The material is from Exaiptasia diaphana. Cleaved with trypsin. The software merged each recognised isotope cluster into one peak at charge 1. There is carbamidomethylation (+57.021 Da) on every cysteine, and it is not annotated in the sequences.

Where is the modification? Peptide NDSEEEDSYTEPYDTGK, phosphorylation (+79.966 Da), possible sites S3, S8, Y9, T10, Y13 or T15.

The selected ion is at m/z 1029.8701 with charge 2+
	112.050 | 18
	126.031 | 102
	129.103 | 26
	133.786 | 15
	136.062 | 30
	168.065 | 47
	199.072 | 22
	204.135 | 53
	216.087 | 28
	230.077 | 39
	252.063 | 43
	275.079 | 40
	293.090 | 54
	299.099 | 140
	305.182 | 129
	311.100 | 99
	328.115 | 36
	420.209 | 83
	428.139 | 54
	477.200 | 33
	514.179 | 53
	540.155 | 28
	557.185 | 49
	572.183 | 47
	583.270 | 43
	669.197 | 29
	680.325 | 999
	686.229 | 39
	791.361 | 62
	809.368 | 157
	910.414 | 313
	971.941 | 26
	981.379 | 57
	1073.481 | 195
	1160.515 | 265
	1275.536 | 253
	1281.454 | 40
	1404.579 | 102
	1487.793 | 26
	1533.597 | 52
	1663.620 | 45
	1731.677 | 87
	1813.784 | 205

The site is S3, and the peptide is written NDS(ph)EEEDSYTEPYDTGK. y10 at 1160.515, y11 at 1275.536 and y12 at 1404.579 can be explained by S3 but not by S8. On the basis of y9 at 1073.481, y10 at 1160.515 and y11 at 1275.536, the site that fits is S3, not Y9. y8 at 910.414, y10 at 1160.515 and y11 at 1275.536 will fit S3 but will not fit T10.

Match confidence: 99%
Peak assignments: y1-H2O 129.103, y2 204.135, b2 230.077, b3-H3PO4 299.099, y3 305.182, y4 420.209, b4-H3PO4 428.139, int(PYDT) 477.200, b5-H3PO4 557.185, y5 583.270, y6 680.325, b6-H3PO4 686.229, y7-H2O 791.361, y7 809.368, y8 910.414, y9 1073.481, y10 1160.515, y11 1275.536, y12 1404.579, y15-H3PO4 1731.677